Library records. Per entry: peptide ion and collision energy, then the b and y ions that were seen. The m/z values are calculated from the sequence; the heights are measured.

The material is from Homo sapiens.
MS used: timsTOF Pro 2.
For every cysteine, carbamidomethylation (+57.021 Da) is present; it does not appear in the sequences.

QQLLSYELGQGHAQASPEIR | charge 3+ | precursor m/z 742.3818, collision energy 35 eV
257.124 56 b2
288.203 18 y2
370.208 59 b3
483.293 25 b4
504.765 100 y9 2+
514.298 80 y4
533.275 42 y10 2+
570.325 36 b5
597.305 42 y11 2+
601.330 31 y5
625.815 38 y12 2+
672.367 19 y6
682.357 29 y13 2+
733.388 29 b6
746.879 39 y14 2+
800.426 49 y7
828.410 52 y15 2+
862.430 36 b7
871.463 28 y8
871.926 25 y16 2+
928.469 48 y17 2+
985.010 28 y18 2+
1008.522 40 y9
1049.040 57 y19 2+
1065.544 21 y10
1193.602 18 y11
1250.624 27 y12
1363.708 17 y13

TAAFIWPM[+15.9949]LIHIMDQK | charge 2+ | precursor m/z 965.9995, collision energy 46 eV
244.129 60 b3
391.198 70 b4
504.282 100 b5
521.239 80 y4
690.361 38 b6
771.382 60 y6
884.466 55 y7
1144.585 7 y9
1241.638 67 y10
1541.801 50 b13

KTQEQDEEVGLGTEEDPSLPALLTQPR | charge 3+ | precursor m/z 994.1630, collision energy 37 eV
272.172 34 y2
448.272 100 y8 2+
501.278 45 y4
596.856 86 y11 2+
614.362 57 y5
657.812 60 b12 2+
708.336 82 b13 2+
727.446 75 y6
798.483 12 y7
837.379 70 b15 2+
859.379 54 b7
894.892 62 b16 2+
895.536 30 y8
988.422 36 b8
997.034 48 y19 2+
1008.620 36 y9
1087.490 32 b9
1240.606 53 b23 2+

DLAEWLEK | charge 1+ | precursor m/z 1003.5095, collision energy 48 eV
276.155 95 y2
389.239 75 y3
429.198 93 b4
575.319 100 y4
728.361 94 b6

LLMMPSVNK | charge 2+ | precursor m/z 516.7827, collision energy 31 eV
261.156 30 y2
358.216 35 b3
360.224 31 y3
447.256 43 y4
544.309 100 y5
586.309 37 b5
675.349 70 y6
806.390 47 y7
919.474 2 y8

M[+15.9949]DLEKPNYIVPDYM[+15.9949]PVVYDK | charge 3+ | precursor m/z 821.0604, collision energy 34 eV
376.154 31 b3
504.229 50 b8 2+
505.196 15 b4
524.271 33 y4
560.771 64 b9 2+
610.305 33 b10 2+
621.789 100 y10 2+
658.831 27 b11 2+
671.323 32 y11 2+
720.393 29 y6
844.387 12 b7
867.428 24 y7
871.394 36 b14 2+
969.455 27 b16 2+
1007.450 40 b8
1030.491 13 y8
1120.534 27 b9
1145.518 2 y9
1219.603 23 b10
1242.571 35 y10
1341.640 10 y11

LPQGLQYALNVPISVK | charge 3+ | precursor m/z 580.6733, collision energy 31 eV
272.179 36 y5 2+
396.224 35 b4
509.308 29 b5
543.350 45 y5
637.367 32 b6
642.419 23 y6
756.461 100 y7
800.430 39 b7
869.545 11 y8
871.467 30 b8
984.551 31 b9

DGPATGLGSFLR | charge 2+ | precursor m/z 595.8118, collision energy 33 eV
270.108 36 b3
288.203 33 y2
341.146 24 b4
442.193 28 b5
499.215 30 b6
522.303 36 y4
579.325 86 y5
612.299 23 b7
692.409 26 y6
749.430 100 y7
850.478 75 y8
921.515 36 y9
1018.568 30 y10

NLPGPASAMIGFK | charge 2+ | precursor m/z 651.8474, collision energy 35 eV
228.134 60 b2
325.187 59 b3
351.203 61 y3
464.287 60 y4
595.327 65 y5
666.364 43 y6
753.396 45 y7
824.433 36 y8
921.486 100 y9
978.508 42 y10
1075.560 66 y11